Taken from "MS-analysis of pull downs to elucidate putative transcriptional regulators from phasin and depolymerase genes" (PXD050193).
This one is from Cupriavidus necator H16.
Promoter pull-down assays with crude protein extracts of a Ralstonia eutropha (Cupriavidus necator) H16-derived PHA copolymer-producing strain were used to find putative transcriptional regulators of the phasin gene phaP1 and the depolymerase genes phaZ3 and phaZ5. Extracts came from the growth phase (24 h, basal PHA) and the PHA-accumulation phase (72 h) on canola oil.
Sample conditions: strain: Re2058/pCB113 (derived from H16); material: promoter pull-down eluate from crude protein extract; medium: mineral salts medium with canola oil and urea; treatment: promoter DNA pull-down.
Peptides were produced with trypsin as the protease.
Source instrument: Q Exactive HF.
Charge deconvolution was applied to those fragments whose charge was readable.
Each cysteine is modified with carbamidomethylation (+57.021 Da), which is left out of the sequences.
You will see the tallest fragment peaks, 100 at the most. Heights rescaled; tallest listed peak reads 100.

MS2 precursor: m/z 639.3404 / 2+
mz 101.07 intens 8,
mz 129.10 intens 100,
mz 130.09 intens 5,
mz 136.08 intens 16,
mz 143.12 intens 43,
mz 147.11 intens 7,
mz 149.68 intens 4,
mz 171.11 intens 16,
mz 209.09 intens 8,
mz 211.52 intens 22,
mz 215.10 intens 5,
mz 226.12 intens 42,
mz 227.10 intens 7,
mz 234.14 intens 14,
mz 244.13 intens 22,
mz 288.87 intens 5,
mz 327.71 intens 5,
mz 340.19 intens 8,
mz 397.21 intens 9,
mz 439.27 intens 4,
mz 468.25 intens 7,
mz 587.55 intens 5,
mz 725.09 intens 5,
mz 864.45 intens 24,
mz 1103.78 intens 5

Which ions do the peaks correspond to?
101.07 (Imm-Q), 129.10 (y1-H2O), 130.09 (y1-NH3), 136.08 (Imm-Y), 143.12 (a2), 147.11 (y1), 171.11 (b2), 234.14 (y2), 340.19 (int. PEI), 397.21 (y3), 468.25 (int. PEIQ), 864.45 (y7)

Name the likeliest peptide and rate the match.
- AVDKPEIQYSK - high, 99%